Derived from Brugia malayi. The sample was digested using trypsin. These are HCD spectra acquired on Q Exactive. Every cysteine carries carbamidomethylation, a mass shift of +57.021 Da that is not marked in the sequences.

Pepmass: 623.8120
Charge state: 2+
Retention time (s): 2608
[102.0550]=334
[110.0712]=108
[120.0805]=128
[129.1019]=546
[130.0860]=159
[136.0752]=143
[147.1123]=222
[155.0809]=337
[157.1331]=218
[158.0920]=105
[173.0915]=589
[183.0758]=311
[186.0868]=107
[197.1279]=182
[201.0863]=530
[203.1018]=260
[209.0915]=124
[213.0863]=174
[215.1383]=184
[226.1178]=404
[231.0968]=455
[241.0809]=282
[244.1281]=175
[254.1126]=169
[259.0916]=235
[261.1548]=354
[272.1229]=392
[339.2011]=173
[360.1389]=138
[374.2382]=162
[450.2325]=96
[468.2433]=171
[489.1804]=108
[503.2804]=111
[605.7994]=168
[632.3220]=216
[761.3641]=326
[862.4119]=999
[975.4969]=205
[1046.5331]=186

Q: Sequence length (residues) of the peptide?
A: 11 residues.

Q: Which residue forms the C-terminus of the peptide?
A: Lysine, i.e. K.

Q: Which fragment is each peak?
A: 147.1123 (y1), 261.1548 (y2), 374.2382 (y3), 503.2804 (y4), 632.3220 (y5), 761.3641 (y6), 862.4119 (y7), 975.4969 (y8), 1046.5331 (y9), 201.0863 (b2), 272.1229 (b3), 129.1019 (y1-H2O), 130.0860 (y1-NH3), 183.0758 (b2-H2O), 254.1126 (b3-H2O), 468.2433 (b5-H2O), 102.0550 (a1), 173.0915 (a2), 244.1281 (a3), 197.1279 (int LT-H2O), 203.1018 (int TE-CO), 213.0863 (int TE-H2O), 215.1383 (int LT), 231.0968 (int TE), 241.0809 (int EE-H2O), 259.0916 (int EE), 360.1389 (int TEE), 489.1804 (int TEEE)

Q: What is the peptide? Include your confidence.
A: EAALTEEELNK
Reliability: 99%
Other possibilities: none close